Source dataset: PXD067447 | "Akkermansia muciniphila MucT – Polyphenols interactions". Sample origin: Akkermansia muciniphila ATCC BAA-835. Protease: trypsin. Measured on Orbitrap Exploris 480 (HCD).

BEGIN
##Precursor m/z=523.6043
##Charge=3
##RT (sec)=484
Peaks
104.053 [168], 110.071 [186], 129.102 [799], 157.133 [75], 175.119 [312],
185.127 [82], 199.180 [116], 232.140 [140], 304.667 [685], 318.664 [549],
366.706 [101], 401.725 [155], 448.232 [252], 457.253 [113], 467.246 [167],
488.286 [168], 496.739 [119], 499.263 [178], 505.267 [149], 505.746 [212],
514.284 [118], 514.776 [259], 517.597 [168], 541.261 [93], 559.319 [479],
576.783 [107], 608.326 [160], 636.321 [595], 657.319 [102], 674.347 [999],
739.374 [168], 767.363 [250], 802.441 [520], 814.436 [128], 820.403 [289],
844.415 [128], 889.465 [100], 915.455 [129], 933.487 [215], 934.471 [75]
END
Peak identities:
  175.119 y1+ +R
  488.286 y4+ +AIE
  559.319 y5+ +A
  674.347 y6+ +D
  802.441 y7+ +K
  401.725 y7++
  933.487 y8+ +M
  467.246 y8++
  657.319 y12++
  499.263 b5+
  636.321 b6+ +H
  318.664 b6++
  767.363 b7+ +M
  448.232 b8++ +K
  505.746 b9++ +D
  541.261 b10++ +A
  576.783 b11++ +A
  496.739 b9-H2O++
  608.326 a6+
  517.597 parent-H2O+++
  157.133 int(AI-CO)
  185.127 int(AI)
  104.053 imm. M
  110.071 imm. H
Best hit: VRGEGHMKDAAIER
Estimated confidence: 99%
Chemical formula: C64H109N23O21S
Theoretical neutral mass: 1567.7889 Da
Mass error: +1.4 ppm
Explained intensity: 64%
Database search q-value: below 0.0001
From protein: Cell division protein FtsA (ftsA, B2ULV3)
Neutral mass: 1567.791 Da